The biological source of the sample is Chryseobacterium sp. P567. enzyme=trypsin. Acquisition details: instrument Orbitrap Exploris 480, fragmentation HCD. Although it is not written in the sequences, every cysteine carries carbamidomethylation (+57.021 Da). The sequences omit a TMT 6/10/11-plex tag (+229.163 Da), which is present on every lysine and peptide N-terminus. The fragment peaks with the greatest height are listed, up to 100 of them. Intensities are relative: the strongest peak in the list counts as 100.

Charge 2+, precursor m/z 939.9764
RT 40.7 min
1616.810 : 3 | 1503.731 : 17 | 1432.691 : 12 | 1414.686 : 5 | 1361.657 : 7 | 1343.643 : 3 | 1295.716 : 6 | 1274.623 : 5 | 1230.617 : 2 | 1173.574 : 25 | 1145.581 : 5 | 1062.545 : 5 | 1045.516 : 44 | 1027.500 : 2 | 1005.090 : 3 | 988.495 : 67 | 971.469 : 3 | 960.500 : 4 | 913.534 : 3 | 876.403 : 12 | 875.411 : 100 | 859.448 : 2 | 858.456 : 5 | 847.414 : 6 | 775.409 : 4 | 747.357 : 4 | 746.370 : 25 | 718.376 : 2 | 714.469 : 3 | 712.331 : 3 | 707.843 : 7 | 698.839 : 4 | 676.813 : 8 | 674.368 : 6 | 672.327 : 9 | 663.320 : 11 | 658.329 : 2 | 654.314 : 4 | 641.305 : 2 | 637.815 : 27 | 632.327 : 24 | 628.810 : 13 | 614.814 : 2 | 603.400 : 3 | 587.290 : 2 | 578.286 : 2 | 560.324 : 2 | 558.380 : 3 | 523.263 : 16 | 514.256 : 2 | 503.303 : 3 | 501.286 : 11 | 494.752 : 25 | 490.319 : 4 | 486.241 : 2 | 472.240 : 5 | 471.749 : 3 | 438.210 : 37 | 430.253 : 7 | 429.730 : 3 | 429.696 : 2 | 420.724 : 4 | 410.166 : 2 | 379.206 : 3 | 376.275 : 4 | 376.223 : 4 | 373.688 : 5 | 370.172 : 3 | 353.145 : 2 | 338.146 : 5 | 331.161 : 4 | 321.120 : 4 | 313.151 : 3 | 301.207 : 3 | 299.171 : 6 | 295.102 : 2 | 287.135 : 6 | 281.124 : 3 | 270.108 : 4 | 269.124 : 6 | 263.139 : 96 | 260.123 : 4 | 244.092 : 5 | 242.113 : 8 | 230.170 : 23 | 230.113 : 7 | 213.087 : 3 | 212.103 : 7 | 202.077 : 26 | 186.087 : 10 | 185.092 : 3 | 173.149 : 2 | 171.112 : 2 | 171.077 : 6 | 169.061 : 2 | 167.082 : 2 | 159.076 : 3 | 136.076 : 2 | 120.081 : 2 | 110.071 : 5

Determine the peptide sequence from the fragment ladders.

The precursor's neutral mass is 1877.938 Da, given m/z 939.9764 and charge 2+.

From a start of one proton (1.007), the b ions read from the N-terminal end:
b1 301.207: +300.200 = A with the terminal +229.16
b2 430.253: +129.046 = E
b3 501.286: +71.033 = A
b4 632.327: +131.041 = M
b5 746.370: +114.043 = N
b6 875.411: +129.041 = E
b7 988.495: +113.084 = L/I
b8 1045.516: +57.021 = G
b9 1173.574: +128.058 = Q
b10 1274.623: +101.049 = T
b11 1361.657: +87.034 = S
b12 1432.691: +71.034 = A
b13 1503.731: +71.040 = A
b14 1616.810: +113.079 = L/I
Between the last b ion and the whole peptide (MH+ - H2O): 244.12 = a gap, perhaps F + P, or L/I + M

These steps get as far as AEAMNELGQTSAAL{244.12}, leaving the gaps open. Leu and Ile weigh the same, so both are written L.

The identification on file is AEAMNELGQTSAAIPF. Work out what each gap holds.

244.12 Da is PF, whose residues add up to 244.121.
Total: 1877.940 Da calculated, 1877.938 Da from the precursor.

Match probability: 99%
Ion assignments: 263.14 is y2, 376.22 is y3, 301.21 is b1, 430.25 is b2, 501.29 is b3, 632.33 is b4, 746.37 is b5, 875.41 is b6, 988.50 is b7, 1045.52 is b8, 1173.57 is b9, 1274.62 is b10, 1361.66 is b11, 1432.69 is b12, 1503.73 is b13, 1616.81 is b14, 971.47 is b7-NH3, 1027.50 is b8-H2O, 1343.64 is b11-H2O, 1414.69 is b12-H2O, 718.38 is a5, 847.41 is a6, 960.50 is a7, 1145.58 is a9, 159.08 is int(SA), 171.11 is int(LG), 186.09 is int(GQ), 212.10 is int(QT-H2O), 230.11 is int(QT), 242.11 is int(TSA-H2O), 244.09 is int(NE), 260.12 is int(TSA), 269.12 is int(GQT-H2O), 287.14 is int(GQT), 299.17 is int(LGQ), 331.16 is int(TSAA), 120.08 is imm. F, 230.17 is whole tag